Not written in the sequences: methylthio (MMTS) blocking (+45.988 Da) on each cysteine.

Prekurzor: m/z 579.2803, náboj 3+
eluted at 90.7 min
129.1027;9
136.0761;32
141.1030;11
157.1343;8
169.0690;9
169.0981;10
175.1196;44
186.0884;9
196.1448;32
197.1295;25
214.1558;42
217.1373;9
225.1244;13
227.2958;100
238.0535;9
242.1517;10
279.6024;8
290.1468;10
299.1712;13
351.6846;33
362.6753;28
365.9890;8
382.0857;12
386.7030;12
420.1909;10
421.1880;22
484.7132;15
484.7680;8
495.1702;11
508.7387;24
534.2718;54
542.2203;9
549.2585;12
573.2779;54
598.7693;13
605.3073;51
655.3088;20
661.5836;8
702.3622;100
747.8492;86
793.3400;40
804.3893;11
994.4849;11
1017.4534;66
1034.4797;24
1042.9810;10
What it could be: {"QLGQLLDEDPALMDR plus a sodium ion in place of a proton (+21.982 Da), site not determined": "90%"}
Measured neutral mass: 1734.819 Da
Assigned peaks:
internal-PA-CO: 141.1030
internal-PA: 169.0981
y1: 175.1196
internal-GQ: 186.0884
a2: 214.1558
b2-NH3: 225.1244
b2: 242.1517
y2: 290.1468
b3: 299.1712
y6++: 351.6846
internal-DED[Cation:Na]: 382.0857
y7++: 420.1909
y3: 421.1880
y8++: 484.7132
internal-LDED[Cation:Na]: 495.1702
y4: 534.2718
y9++: 542.2203
precursor-H2O+++: 573.2779
y10++: 598.7693
y5: 605.3073
y11++: 655.3088
y6: 702.3622
y13++: 747.8492
y14++: 804.3893
b9-NH3: 1017.4534
b9: 1034.4797

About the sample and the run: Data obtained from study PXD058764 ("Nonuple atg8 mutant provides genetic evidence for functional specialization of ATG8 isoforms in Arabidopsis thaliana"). The origin of the sample is Arabidopsis thaliana. Sample conditions: strain: Col-0; material: seedlings, 7-day-old; extract: streptavidin pull-down of biotinylated proteins, on-bead trypsin digest. Peptides were generated by digestion with trypsin. Run on Orbitrap Exploris 480, fragmented with HCD.